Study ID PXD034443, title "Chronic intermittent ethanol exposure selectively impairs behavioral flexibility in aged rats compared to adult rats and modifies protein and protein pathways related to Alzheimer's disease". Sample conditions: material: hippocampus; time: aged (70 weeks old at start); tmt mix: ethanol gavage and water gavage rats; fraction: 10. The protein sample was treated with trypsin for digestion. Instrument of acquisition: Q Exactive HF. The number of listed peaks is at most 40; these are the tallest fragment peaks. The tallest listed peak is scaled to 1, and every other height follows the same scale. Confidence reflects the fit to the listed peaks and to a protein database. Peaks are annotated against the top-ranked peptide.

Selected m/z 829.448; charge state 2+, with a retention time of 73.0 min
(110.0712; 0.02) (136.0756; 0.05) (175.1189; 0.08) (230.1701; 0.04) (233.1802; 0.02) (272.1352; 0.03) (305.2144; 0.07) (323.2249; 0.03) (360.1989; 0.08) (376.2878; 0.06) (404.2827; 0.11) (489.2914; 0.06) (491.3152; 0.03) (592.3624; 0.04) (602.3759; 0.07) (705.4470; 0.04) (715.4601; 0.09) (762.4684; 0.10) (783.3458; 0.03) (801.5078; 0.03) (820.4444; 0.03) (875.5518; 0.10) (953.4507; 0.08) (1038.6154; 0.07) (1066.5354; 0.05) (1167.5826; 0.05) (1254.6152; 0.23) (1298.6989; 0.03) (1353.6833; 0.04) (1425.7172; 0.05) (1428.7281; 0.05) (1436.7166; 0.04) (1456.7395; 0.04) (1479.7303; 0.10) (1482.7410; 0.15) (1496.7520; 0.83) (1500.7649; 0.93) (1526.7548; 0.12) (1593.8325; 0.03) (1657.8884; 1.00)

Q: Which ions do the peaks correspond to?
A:
1657.89  precursor
1254.62  y11
404.28  b1
875.55  b6
762.47  b5
953.45  y8
175.12  y1
360.20  y3
1038.62  b7
305.21  intact tag
376.29  a1
1066.54  y9
1167.58  y10
136.08  imm(Y)
705.45  b4
592.36  b3
783.35  y6
491.32  b2
272.14  y2-NH3
1298.70  b9
820.44  precursor-H2O^2

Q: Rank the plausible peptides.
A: [+304.2071]-VSTLGLYMEANR
Est. probability: 99%

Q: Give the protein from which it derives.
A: Translation initiation factor eIF2B subunit gamma (Eif2b3, P70541), residues 313 to 324.

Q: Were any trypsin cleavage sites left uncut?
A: There are none.

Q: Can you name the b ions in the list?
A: b1, b2, b3, b4, b5, b6, b7 and b9.

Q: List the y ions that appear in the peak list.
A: y1, y3, y6, y8, y9, y10 and y11.